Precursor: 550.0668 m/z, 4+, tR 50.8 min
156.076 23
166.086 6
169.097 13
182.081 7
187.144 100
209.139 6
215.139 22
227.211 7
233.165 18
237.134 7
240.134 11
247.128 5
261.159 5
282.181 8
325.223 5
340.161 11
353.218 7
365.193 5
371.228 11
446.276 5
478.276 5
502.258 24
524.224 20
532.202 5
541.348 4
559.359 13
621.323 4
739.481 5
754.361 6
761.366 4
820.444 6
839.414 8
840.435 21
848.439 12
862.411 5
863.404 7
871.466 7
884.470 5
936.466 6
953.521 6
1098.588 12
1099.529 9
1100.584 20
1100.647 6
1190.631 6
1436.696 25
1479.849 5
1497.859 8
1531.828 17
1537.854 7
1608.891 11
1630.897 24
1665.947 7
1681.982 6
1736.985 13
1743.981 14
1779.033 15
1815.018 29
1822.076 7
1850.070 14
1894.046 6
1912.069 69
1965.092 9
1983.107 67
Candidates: {"TIAPALVSKKLNVTEQEKID": "good"}
Molecular formula: C97H169N25O32; Monoisotopic mass: 2196.2365 Da; Explained intensity: 49%; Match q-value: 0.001; Protein's organism: Homo sapiens; Observed mass: 2196.238 Da; Residues the ladder does not order: T1-I2, S8-V13, E15-K18, I19-D20
Annotated peaks: internal AP = 169.097, a2 = 187.144, b2 = 215.139, internal APA = 240.134, y2 = 247.128, internal IAP = 282.181, internal IAPA = 353.218, internal EKI = 371.228, y6 = 761.366, y7 = 862.411, y13 = 1531.828, y14 = 1630.897, y15 = 1743.981, y16 = 1815.018, y17-H2O = 1894.046, y17 = 1912.069, y18-H2O = 1965.092, y18 = 1983.107

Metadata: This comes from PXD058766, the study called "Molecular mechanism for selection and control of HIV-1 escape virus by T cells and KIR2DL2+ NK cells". Species listed for the study: Homo sapiens and Human immunodeficiency virus 1. The study examines how HLA-C*12:02-restricted CD8+ T cells select an HIV-1 Pol escape mutant (PolV472A) and how KIR2DL2+ NK cells recognise cells infected with it. HLA class I immunopeptidomes were profiled from CD4.221-C*12:02 cells infected with wild-type NL4-3 or the PolV472A mutant virus, each sample split into odd and even HPLC fraction pools. HLA class I-peptide complexes immunoprecipitated with W6/32 from infected cells, acid-eluted, RP-HPLC pre-fractionated into odd/even pools; nanoLC C18 60 min gradient, Q Exactive HF-X DDA, HCD. The experiment did not involve protease digestion of the sample.